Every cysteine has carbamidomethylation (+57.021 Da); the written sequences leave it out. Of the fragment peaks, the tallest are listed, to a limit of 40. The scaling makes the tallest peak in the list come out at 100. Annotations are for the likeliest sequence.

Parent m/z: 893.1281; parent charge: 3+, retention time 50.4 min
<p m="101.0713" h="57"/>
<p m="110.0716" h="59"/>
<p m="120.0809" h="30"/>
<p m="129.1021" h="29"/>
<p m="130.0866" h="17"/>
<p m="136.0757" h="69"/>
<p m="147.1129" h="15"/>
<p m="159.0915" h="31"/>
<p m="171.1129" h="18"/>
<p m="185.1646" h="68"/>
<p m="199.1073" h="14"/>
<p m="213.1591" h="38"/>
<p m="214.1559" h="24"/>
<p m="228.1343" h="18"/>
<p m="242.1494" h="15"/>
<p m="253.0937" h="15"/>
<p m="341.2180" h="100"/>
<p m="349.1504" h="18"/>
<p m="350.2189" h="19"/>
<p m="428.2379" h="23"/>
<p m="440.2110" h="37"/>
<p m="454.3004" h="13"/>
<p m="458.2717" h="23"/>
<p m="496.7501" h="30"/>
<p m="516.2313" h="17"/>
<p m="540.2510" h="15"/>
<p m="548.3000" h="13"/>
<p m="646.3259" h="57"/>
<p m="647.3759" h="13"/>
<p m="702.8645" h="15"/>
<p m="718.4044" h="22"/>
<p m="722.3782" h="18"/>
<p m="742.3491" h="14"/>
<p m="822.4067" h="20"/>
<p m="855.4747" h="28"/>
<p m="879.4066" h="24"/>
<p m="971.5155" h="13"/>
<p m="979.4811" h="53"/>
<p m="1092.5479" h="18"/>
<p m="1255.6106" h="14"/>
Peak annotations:
  101.07 immonium Q
  110.07 immonium H
  129.10 y1-H2O
  130.09 y1-NH3
  136.08 immonium Y
  147.11 y1
  171.11 GL internal
  185.16 a2
  213.16 b2
  253.09 HD internal
  350.22 b3
  428.24 y8(2+)
  440.21 b7(2+)
  496.75 b8(2+)
  548.30 y5
  646.33 b11(2+)
  647.38 y6
  702.86 b12(2+)
  718.40 y7
  722.38 y14(2+)
  742.35 b6
  822.41 y22(3+)
  855.47 y8
  879.41 b7
Call: VIHDNYHIIEGLMSTVHAVTATQK 0.99
Formula: C118H189N33O36S
Calculated mass: 2676.3694 Da
Precursor error: -2.6 ppm
Matched intensity: 63%
Backbone bonds with an ion: 13 of 23
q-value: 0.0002
Residues the ladder does not order: V1-I2, D4-Y6, I9-E10, M13-V16, T20-Q23

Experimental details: Origin (species): Salmo salar. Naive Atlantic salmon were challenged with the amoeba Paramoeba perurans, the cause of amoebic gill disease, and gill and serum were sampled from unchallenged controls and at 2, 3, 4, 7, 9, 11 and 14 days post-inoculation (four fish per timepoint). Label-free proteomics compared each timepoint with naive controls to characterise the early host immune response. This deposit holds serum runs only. Digestion enzyme: trypsin. Which instrument and fragmentation? Q Exactive and HCD.